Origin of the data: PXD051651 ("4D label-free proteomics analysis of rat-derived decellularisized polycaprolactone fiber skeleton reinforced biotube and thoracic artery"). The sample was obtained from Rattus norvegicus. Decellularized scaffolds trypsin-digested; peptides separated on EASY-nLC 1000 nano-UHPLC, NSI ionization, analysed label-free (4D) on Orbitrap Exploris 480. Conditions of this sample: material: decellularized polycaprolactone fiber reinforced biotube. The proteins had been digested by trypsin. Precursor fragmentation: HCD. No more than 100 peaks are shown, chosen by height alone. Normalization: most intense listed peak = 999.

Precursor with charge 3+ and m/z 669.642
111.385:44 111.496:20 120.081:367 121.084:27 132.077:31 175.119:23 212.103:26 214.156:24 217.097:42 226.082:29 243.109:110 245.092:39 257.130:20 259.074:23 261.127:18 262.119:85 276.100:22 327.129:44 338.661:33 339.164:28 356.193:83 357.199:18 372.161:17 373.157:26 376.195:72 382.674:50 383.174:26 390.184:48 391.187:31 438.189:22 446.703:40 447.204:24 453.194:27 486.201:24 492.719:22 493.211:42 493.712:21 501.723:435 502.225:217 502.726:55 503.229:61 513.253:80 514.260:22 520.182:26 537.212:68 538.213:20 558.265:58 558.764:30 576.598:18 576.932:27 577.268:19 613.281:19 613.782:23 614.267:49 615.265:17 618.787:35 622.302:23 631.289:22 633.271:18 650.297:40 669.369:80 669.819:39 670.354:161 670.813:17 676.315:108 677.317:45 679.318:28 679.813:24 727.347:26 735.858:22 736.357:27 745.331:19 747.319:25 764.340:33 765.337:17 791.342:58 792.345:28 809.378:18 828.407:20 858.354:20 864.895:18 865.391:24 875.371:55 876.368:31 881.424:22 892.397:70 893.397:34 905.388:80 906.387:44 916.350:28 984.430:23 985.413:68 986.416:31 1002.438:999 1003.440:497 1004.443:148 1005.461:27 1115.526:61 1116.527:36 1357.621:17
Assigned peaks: 120.081 is Imm-F; 121.084 is Imm-F M+1; 175.119 is y1; 212.103 is int(PN); 243.109 is int(NQ); 245.092 is b2-NH3; 257.130 is y4^2+; 261.127 is int(M[+15.9949]L); 262.119 is b2; 276.100 is int(QM[+15.9949]); 327.129 is int(PND); 338.661 is y5^2+; 339.164 is y5^2+ M+1; 356.193 is int(LNQ); 357.199 is int(LNQ) M+1; 376.195 is y3; 453.194 is y7^2+; 492.719 is y8-H2O^2+; 493.211 is y8-NH3^2+; 493.712 is y8-NH3^2+ M+1; 501.723 is y8^2+; 502.225 is y8^2+ M+1; 502.726 is y8^2+ M+2; 503.229 is int(NQM[+15.9949]L); 513.253 is y4; 514.260 is y4 M+1; 520.182 is b4-NH3; 537.212 is b4; 538.213 is b4 M+1; 558.265 is y9^2+; 558.764 is y9^2+ M+1; 613.782 is y10-NH3^2+; 622.302 is y10^2+; 633.271 is b5-NH3; 650.297 is b5; 676.315 is y5; 677.317 is y5 M+1; 679.318 is y11^2+; 727.347 is y12-NH3^2+; 735.858 is y12^2+; 736.357 is y12^2+ M+1; 747.319 is b6-NH3; 764.340 is b6; 765.337 is b6 M+1; 791.342 is y6; 792.345 is y6 M+1; 809.378 is y13^2+; 864.895 is y14-NH3^2+; 865.391 is y14-NH3^2+ M+1; 875.371 is b7-NH3; 876.368 is b7-NH3 M+1; 892.397 is b7; 893.397 is b7 M+1; 905.388 is y7; 906.387 is y7 M+1; 984.430 is y8-H2O; 985.413 is y8-NH3; 986.416 is y8-NH3 M+1; 1002.438 is y8; 1003.440 is y8 M+1; 1004.443 is y8 M+2; 1115.526 is y9; 1116.527 is y9 M+1; 1357.621 is y11
Proposed sequence: FNQM[+15.9949]LNQIPNDYHSNR (prob. 99%)
PTMs: oxidation on M4
Theoretical neutral mass: 2005.9065 Da
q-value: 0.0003
Taxon: Rattus norvegicus
Neutral mass: 2005.904 Da
Order not shown by the fragments: F1-N2, S14-N15